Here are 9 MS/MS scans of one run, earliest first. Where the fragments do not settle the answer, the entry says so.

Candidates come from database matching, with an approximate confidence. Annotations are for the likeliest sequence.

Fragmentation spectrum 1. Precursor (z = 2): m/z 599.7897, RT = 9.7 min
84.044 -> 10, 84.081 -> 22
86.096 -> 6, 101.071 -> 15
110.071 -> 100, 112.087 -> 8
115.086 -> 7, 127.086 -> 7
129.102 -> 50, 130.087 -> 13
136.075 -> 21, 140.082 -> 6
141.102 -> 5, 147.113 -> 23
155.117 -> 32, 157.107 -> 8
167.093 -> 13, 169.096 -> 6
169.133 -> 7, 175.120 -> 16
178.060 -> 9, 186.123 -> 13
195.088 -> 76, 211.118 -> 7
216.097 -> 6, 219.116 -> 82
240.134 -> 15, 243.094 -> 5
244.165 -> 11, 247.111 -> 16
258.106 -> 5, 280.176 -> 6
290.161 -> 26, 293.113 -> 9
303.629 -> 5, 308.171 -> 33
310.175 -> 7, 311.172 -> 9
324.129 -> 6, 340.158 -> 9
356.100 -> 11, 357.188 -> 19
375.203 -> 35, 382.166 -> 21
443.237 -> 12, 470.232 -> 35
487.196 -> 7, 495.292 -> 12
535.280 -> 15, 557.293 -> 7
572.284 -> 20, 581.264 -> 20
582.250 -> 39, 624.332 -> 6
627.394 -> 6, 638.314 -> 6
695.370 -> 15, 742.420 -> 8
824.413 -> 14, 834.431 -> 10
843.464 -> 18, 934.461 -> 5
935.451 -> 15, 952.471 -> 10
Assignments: 147.113 -> y1, 310.175 -> y2, 495.292 -> y3, 624.332 -> y4, 695.370 -> y5, 824.413 -> y6, 952.471 -> y7, 247.111 -> b2, 129.102 -> y1-H2O, 130.087 -> y1-NH3, 934.461 -> y7-H2O, 935.451 -> y7-NH3, 311.172 -> b3-CH4SO, 219.116 -> a2, 84.044 -> immonium E-H2O, 84.081 -> immonium K-NH3, 101.071 -> immonium Q, 136.075 -> immonium Y
Peptide: M(+15.99)VQEAEK(+57.02)YK
Estimated probability: 75%
Other contenders: other, probability 25%
Measured neutral mass: 1197.565 Da

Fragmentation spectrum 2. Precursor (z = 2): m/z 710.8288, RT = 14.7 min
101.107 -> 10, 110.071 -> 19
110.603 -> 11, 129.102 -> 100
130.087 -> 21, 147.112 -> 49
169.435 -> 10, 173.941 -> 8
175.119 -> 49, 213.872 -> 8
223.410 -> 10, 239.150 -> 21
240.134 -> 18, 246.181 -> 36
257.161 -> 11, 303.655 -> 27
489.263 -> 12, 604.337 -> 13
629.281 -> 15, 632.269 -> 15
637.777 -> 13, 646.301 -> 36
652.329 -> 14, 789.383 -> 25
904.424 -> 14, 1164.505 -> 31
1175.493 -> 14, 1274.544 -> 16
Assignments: -
Peptide: none found
Measured neutral mass: 1419.643 Da

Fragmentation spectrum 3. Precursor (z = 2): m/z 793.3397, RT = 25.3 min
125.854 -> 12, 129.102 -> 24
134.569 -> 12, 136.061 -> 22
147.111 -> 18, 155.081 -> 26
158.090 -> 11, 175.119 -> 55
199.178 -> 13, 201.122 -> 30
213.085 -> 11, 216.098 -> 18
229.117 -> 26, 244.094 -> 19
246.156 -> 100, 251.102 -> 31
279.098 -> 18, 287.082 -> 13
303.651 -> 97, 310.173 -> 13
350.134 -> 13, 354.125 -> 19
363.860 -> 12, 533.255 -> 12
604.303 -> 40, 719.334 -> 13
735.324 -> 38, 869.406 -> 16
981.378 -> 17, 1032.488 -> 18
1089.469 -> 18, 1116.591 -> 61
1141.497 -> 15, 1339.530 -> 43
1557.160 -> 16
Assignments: 175.119 -> y1, 246.156 -> y2, 604.303 -> y6, 719.334 -> y7, 735.324 -> y13^2, 279.098 -> b2, 350.134 -> b3, 981.378 -> b8, 1339.530 -> b12, 158.090 -> y1-NH3, 1089.469 -> y10-NH3, 251.102 -> a2
Peptide: DYAEAC(+57.02)RDASAEAR isolated at M+1
Estimated probability: 99%
Explained intensity: 43%; Bonds covered: 7 of 13; Measured neutral mass: 1584.665 Da (M+1 peak)

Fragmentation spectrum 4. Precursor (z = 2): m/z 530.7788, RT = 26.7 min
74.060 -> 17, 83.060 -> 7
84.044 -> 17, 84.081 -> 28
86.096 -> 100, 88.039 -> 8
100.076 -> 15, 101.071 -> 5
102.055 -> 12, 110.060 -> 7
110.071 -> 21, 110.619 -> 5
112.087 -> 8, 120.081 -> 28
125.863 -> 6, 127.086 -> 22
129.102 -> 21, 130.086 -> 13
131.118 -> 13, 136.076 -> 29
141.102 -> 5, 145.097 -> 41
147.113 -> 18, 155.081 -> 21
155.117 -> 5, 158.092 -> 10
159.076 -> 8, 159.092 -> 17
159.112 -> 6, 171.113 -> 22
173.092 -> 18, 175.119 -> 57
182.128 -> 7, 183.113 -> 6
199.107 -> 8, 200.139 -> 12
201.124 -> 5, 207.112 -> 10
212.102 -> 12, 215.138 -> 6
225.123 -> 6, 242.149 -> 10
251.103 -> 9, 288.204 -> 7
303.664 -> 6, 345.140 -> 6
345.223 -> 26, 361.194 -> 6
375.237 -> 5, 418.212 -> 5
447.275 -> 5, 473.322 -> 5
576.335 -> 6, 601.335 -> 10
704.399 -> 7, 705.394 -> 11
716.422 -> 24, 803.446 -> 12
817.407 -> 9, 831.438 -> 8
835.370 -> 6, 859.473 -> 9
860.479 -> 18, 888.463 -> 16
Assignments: 175.119 -> y1, 288.204 -> y2, 345.223 -> y3, 716.422 -> y5, 831.438 -> y6, 888.463 -> y7, 173.092 -> b2, 345.140 -> b4, 158.092 -> y1-NH3, 155.081 -> b2-H2O, 212.102 -> b3-H2O, 145.097 -> a2, 159.076 -> int TG, 171.113 -> int GL, 74.060 -> immonium T, 86.096 -> immonium L/I, 88.039 -> immonium D, 112.087 -> immonium R-NH3, 159.092 -> immonium W
Peptide: ATGDWK(+57.02)GLR
Estimated probability: 55%
Other contenders: other, probability 45%
Measured neutral mass: 1059.543 Da

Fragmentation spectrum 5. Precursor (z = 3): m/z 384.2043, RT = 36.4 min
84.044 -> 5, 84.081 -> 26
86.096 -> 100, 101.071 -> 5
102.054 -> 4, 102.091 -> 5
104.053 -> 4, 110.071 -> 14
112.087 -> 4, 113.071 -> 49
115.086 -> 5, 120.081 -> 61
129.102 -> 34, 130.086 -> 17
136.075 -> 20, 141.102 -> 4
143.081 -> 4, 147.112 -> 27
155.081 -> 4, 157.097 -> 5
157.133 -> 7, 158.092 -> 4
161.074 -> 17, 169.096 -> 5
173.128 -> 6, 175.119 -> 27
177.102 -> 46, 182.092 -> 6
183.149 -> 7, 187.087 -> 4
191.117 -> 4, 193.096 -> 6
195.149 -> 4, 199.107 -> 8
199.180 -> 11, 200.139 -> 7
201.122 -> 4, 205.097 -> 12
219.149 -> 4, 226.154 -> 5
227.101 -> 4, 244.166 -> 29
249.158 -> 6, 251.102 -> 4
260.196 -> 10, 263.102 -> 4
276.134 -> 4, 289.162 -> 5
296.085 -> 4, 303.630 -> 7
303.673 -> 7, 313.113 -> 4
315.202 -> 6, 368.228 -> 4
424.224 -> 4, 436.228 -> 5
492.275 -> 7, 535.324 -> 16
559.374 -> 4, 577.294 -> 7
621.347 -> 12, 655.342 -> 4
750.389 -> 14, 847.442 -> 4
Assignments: 175.119 -> y1, 436.228 -> y3, 621.347 -> y4, 750.389 -> y5, 847.442 -> y6, 424.224 -> y6^2, 205.097 -> b2, 158.092 -> y1-NH3, 187.087 -> b2-H2O, 177.102 -> a2, 84.044 -> immonium E-H2O, 102.054 -> immonium E, 112.087 -> immonium R-NH3, 120.081 -> immonium F
Peptide: GFVPEK(+57.02)NFR
Estimated probability: 75%
Other contenders: other, probability 25%
Measured neutral mass: 1149.591 Da

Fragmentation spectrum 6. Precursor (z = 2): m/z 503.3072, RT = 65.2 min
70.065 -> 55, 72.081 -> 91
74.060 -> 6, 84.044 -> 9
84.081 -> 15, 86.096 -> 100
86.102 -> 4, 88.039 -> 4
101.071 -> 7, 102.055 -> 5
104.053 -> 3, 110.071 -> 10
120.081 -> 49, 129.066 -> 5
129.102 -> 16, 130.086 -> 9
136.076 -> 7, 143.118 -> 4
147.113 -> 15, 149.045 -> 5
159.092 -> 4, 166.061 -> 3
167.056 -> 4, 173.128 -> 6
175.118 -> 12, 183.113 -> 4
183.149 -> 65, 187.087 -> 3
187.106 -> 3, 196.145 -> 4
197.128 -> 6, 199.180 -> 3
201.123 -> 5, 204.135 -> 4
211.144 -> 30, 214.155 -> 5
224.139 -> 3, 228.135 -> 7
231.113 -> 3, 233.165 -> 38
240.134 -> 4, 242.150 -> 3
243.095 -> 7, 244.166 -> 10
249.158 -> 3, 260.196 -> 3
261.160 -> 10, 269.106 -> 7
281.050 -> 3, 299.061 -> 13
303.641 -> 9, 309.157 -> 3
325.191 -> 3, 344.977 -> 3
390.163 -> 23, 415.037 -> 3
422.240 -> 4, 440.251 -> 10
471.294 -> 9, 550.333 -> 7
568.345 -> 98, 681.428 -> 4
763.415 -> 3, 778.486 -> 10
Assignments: 147.113 -> y1, 260.196 -> y2, 471.294 -> y4, 568.345 -> y5, 681.428 -> y6, 778.486 -> y7, 129.066 -> b2, 228.135 -> b3, 325.191 -> b4, 129.102 -> y1-H2O, 130.086 -> y1-NH3, 101.071 -> a2, 183.149 -> int PL-CO, 197.128 -> int VP, 211.144 -> int PL, 309.157 -> int PPN, 422.240 -> int LPPN, 70.065 -> immonium P, 72.081 -> immonium V, 84.081 -> immonium K-NH3, 86.096 -> immonium L/I
Peptide: AGVPLPPNLK
Estimated probability: 99%
Explained intensity: 63%; Bonds covered: 7 of 9; Measured neutral mass: 1004.600 Da

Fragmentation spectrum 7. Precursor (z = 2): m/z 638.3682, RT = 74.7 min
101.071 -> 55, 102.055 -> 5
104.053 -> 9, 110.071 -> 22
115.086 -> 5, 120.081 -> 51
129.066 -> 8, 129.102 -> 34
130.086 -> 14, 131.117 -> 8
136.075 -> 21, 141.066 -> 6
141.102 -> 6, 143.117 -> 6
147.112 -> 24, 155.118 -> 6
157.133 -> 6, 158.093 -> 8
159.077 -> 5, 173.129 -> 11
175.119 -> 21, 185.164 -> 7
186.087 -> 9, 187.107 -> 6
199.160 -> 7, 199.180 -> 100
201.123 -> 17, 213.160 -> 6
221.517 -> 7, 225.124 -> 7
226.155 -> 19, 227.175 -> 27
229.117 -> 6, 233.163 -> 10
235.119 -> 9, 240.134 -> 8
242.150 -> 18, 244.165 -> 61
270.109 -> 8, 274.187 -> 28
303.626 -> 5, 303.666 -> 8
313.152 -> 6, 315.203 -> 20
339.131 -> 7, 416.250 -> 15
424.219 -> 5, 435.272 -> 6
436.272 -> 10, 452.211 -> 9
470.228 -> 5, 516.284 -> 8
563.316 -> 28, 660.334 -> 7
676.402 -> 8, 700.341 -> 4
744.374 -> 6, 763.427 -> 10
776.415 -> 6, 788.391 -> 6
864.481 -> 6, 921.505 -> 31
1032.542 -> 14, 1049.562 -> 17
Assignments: 147.112 -> y1, 244.165 -> y2, 315.203 -> y3, 416.250 -> y4, 563.316 -> y5, 676.402 -> y6, 763.427 -> y7, 864.481 -> y8, 921.505 -> y9, 1049.562 -> y10, 227.175 -> b2, 129.102 -> y1-H2O, 130.086 -> y1-NH3, 226.155 -> y2-H2O, 1032.542 -> y10-NH3, 516.284 -> y10-H2O^2, 199.180 -> a2, 141.066 -> int GT-H2O, 158.093 -> int QG-CO, 159.077 -> int GT, 173.129 -> int SI-CO, 186.087 -> int QG, 201.123 -> int SI, 242.150 -> int LQ, 101.071 -> immonium Q, 120.081 -> immonium F
Peptide: LLQGTSIFTAPK
Estimated probability: 99%
Explained intensity: 66%; Bonds covered: 10 of 11; Measured neutral mass: 1274.722 Da

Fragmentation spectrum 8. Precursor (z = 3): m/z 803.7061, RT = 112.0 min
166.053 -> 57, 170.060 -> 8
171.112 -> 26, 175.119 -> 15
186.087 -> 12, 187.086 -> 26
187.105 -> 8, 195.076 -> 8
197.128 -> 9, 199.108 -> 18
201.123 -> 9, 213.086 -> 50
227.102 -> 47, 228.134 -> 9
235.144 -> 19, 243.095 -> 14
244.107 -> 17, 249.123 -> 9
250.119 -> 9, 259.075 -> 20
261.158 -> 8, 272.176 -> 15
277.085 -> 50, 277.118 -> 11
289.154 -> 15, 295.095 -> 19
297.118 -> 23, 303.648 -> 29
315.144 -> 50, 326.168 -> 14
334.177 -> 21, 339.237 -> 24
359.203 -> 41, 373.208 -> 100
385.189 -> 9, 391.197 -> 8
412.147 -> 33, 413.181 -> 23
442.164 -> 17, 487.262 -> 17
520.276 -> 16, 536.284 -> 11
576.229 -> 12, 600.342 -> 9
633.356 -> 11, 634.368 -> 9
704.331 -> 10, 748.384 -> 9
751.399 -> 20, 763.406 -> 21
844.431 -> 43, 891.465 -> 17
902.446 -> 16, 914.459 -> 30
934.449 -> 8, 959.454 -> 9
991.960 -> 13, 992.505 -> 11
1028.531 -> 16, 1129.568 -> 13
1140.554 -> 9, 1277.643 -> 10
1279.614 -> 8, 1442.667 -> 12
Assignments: 175.119 -> y1, 359.203 -> y3, 487.262 -> y4, 600.342 -> y5, 763.406 -> y6, 891.465 -> y7, 1028.531 -> y8, 1129.568 -> y9, 315.144 -> b3, 373.208 -> y6-H2O^2
Peptide: AGWLDSELNM(+15.99)FTHQYLQPSR
Estimated probability: 90%
Explained intensity: 24%; Bonds covered: 9 of 19; Measured neutral mass: 2408.096 Da

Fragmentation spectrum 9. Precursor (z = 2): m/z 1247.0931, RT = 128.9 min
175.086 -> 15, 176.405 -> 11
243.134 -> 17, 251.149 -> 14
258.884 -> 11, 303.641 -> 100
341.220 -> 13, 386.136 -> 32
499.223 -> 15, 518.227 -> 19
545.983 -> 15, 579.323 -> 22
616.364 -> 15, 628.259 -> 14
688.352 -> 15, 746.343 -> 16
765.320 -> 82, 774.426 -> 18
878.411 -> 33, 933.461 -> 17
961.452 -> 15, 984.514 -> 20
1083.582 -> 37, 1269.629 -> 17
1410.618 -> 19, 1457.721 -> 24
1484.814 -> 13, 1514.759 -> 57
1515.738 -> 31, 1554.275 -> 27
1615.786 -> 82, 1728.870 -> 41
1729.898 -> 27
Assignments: 579.323 -> y4, 984.514 -> y7, 1083.582 -> y8, 1269.629 -> y10, 1457.721 -> y12, 1514.759 -> y13, 1615.786 -> y14, 1728.870 -> y15, 933.461 -> y16^2, 386.136 -> b3, 499.223 -> b4, 628.259 -> b5, 765.320 -> b6, 878.411 -> b7, 1410.618 -> b13, 961.452 -> b8-H2O, 746.343 -> b14-H2O^2, 243.134 -> int LE, 251.149 -> int HL
Peptide: C(+39.99)LELEHLTGSTADVYLEYIQR
Estimated probability: 70%
Other contenders: other, probability 30%
Measured neutral mass: 2492.172 Da

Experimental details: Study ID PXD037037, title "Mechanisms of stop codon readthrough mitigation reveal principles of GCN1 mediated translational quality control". Species in the dataset: Caenorhabditis elegans and Homo sapiens. The peptides result from digestion with trypsin. Mass spectrometer: Q Exactive HF. Fragmentation method: HCD.